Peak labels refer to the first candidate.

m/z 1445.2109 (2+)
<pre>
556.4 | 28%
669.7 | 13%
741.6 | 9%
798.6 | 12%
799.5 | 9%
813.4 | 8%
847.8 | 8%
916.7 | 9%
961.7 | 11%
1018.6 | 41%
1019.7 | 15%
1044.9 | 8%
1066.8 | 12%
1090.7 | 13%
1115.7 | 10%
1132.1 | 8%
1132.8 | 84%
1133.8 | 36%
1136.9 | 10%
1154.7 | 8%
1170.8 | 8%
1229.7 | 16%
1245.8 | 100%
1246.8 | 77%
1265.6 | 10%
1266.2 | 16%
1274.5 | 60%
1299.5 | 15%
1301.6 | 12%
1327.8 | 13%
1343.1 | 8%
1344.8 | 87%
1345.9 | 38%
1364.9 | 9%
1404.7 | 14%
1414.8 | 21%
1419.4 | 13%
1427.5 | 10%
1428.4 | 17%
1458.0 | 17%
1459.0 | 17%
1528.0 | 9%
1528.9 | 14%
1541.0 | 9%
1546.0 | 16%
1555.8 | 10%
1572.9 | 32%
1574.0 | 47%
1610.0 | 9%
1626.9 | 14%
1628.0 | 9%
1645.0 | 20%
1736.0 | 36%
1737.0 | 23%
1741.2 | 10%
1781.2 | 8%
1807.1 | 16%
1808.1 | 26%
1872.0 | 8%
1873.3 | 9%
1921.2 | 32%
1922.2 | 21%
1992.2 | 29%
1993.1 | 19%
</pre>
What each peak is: 1245.8 y12 | 1344.8 y13 | 1132.8 y11 | 1246.8 y12 M+1 | 1274.5 y24++ | 1018.6 y10 | 1345.9 y13 M+1 | 1736.0 y16 | 1133.8 y11 M+1 | 1572.9 y15 | 1921.2 y18 | 1992.2 y19 | 556.4 y6 | 1737.0 y16 M+1 | 1922.2 y18 M+1 | 1414.8 b14-H2O | 1645.0 b16 | 1993.1 y19 M+1 | 1459.0 y14 M+1 | 1458.0 y14 | 1807.1 y17 | 1546.0 b15 | 1019.7 y10 M+1 | 1404.7 a14 | 1626.9 b16-H2O | 1528.9 b15-NH3 | 1327.8 y13-NH3 | 669.7 y7 | 798.6 y8 | 961.7 y9 | 1115.7 y11-NH3 | 741.6 a8 | 1628.0 b16-H2O M+1 | 1872.0 b18 | 1154.7 b12
Peptide: LGTAPEEAEANAYDIVLNGYELGGGSIR[+10.0083], 0.99
Precursor error: +0.2 ppm; Matched intensity: 74%; Protein match: Aspartate--tRNA ligase (aspS, A6QHH2); Taxon: Staphylococcus aureus; Precursor neutral mass: 2888.407 Da; Residues the ladder does not order: L1-A4, P5-E9, G23-R28

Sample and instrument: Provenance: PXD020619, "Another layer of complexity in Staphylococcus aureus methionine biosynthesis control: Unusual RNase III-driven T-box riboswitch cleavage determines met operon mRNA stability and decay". The sample was taken from Staphylococcus aureus subsp. aureus str. Newman. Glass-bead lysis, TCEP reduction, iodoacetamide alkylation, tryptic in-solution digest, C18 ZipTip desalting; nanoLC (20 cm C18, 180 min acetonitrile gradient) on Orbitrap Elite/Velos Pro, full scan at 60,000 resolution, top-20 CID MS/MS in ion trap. Conditions of this sample: strain: Newman; material: cells; medium: chemically defined medium without methionine; treatment: methionine addition after methionine deprivation; dose: 10 mM methionine. The protein sample was treated with trypsin for digestion. Expect fragment mass errors of up to 0.5 m/z.